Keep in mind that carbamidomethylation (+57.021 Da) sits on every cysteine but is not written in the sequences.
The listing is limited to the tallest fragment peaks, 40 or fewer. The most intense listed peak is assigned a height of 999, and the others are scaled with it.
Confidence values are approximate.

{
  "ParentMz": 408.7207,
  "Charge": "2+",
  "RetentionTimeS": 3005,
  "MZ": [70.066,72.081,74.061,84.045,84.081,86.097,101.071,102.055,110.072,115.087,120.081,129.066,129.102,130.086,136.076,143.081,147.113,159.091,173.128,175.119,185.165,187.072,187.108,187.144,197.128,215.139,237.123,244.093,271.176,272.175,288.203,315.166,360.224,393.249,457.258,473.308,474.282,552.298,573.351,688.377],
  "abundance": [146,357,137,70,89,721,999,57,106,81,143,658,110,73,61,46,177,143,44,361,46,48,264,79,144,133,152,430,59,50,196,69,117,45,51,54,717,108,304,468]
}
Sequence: GADVWLR 99%
Modified residues: none; Theoretical neutral mass: 815.4290 Da; Matched intensity: 68%; From protein: MxaH protein (F7D13_08060, A0ABX6EJF0); Position in protein: 39-45; Neutral mass: 815.427 Da
Peak assignments: a2 = 101.071, imm(L/I) = 86.097, y3 = 474.282, b2 = 129.066, y5 = 688.377, b3 = 244.093, y1 = 175.119, imm(V) = 72.081, y4 = 573.351, y2 = 288.203, imm(W) = 159.091, y2-NH3 = 271.176, y3-NH3 = 457.258, internal-AD = 187.072

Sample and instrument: Material from Methylocystis hydrogenophila was analysed. Sample conditions: strain: SC2; material: cells. The proteins were cleaved with trypsin. Instrument: Q Exactive.